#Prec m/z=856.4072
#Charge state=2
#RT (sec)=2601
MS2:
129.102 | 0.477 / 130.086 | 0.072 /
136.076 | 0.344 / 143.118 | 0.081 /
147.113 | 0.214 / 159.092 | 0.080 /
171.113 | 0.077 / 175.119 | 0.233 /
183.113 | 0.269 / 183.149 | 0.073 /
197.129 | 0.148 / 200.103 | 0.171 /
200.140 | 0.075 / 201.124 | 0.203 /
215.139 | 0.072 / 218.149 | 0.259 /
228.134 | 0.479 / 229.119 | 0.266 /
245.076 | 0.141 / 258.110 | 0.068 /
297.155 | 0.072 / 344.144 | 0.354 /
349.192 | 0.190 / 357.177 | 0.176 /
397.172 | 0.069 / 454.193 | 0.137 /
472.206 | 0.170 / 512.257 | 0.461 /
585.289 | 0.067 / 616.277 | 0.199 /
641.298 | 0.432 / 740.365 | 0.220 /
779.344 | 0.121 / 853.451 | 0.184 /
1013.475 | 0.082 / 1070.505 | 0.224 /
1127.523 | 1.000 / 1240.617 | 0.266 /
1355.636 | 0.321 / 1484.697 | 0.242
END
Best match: GAVEDLGGC[+57.0215]LVEYMAK
Match probability: 0.99
Formula: C73H118N18O25S2
Calculated monoisotopic mass: 1710.7957 Da
Error: +2.4 ppm
Share of listed intensity explained: 79%
Bonds covered: 13 of 15
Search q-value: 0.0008
Protein match: Phakinin (BFSP2, Q13515)
Protein's organism: Homo sapiens
Neutral mass: 1710.800 Da
Termini: one end was not made by the enzyme
Stretches of unproven order: G1-V3
Assignments: y1-H2O = 129.102, y1-NH3 = 130.086, immonium Y = 136.076, internal AV-CO = 143.118, y1 = 147.113, internal AV = 171.113, a3 = 200.140, y2-NH3 = 201.124, y2 = 218.149, b3 = 228.134, internal VE = 229.119, internal ED = 245.076, internal VED = 344.144, y3 = 349.192, b4 = 357.177, b5-H2O = 454.193, b5 = 472.206, y4 = 512.257, b6 = 585.289, y5 = 641.298, y6 = 740.365, y7 = 853.451, y8 = 1013.475, y9 = 1070.505, y10 = 1127.523, y11 = 1240.617, y12 = 1355.636

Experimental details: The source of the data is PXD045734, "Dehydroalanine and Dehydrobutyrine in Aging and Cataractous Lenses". The origin of the sample is Homo sapiens. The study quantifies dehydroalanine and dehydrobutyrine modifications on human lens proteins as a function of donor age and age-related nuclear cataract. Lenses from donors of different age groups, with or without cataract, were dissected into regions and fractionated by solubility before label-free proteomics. Conditions of this sample: material: lens fiber cells; extract: urea-insoluble fraction. The peptides come from proteins digested with trypsin. The peptide ions were fragmented by HCD; the mass spectrometer was Q Exactive.